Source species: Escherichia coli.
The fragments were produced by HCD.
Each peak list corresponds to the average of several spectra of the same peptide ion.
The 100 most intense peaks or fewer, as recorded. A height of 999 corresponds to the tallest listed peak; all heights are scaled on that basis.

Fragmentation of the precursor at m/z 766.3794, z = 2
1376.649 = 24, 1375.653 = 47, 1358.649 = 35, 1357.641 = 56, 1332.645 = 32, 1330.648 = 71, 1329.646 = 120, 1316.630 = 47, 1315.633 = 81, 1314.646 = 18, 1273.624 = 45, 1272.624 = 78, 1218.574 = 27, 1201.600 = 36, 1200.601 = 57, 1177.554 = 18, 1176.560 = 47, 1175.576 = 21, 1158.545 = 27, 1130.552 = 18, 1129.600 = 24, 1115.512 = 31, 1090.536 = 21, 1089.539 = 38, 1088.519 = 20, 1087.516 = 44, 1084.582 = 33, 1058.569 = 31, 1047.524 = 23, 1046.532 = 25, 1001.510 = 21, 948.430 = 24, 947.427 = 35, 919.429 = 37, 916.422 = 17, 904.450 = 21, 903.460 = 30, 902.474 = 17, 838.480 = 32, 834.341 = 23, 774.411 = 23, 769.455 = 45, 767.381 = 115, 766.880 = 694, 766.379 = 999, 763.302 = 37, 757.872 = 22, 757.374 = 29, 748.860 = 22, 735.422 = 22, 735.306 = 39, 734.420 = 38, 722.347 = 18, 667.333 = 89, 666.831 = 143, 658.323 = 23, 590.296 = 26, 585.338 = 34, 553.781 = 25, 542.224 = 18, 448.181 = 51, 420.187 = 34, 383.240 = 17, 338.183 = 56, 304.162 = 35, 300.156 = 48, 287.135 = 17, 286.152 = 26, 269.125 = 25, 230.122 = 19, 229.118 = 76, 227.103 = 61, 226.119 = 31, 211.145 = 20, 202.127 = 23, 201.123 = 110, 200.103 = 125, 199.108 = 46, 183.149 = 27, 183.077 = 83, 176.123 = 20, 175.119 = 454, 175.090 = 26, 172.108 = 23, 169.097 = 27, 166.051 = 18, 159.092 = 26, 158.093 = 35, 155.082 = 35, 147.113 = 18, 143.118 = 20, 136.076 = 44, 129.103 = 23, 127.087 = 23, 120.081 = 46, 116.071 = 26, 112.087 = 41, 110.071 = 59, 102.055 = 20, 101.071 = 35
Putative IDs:
* AQPEWEALPAIER with a sodium ion in place of a proton (+21.982 Da) (unlocalised) [confident]
From protein: Lactaldehyde dehydrogenase (aldA, P25553); Position in protein: 56-68; Protein's organism: Escherichia coli
Annotation:
* 101.07 = imm Q
* 102.06 = imm E
* 112.09 = imm R-NH3
* 158.09 = y1-NH3
* 159.09 = imm W
* 169.10 = internal PA
* 172.11 = a2
* 175.12 = y1
* 176.12 = y1 isotope
* 183.08 = b2-NH3
* 183.15 = internal LP-CO
* 200.10 = b2
* 211.15 = internal LP
* 226.12 = internal QP
* 286.15 = y2-H2O
* 287.14 = y2-NH3
* 304.16 = y2
* 420.19 = a4
* 448.18 = b4
* 585.34 = y5
* 658.32 = y11-NH3^2
* 666.83 = y11^2
* 667.33 = y11^2 isotope
* 722.35 = y12-NH3^2
* 735.31 = a6
* 757.37 = parent-H2O^2
* 757.87 = parent-H2O^2 isotope
* 763.30 = b6
* 766.38 = parent^2
* 766.88 = parent^2 isotope
* 767.38 = parent^2 2nd isotope
* 769.46 = y7
* 834.34 = b7
* 919.43 = a8
* 947.43 = b8
* 948.43 = b8 isotope
* 1084.58 = y9
* 1087.52 = a10
* 1088.52 = a10 isotope
* 1115.51 = b10
* 1218.57 = y10-NH3
* 1314.65 = y11-H2O
* 1315.63 = y11-NH3
* 1316.63 = y11-NH3 isotope
* 1329.65 = a12
* 1330.65 = a12 isotope
* 1332.65 = y11
* 1357.64 = b12
* 1358.65 = b12 isotope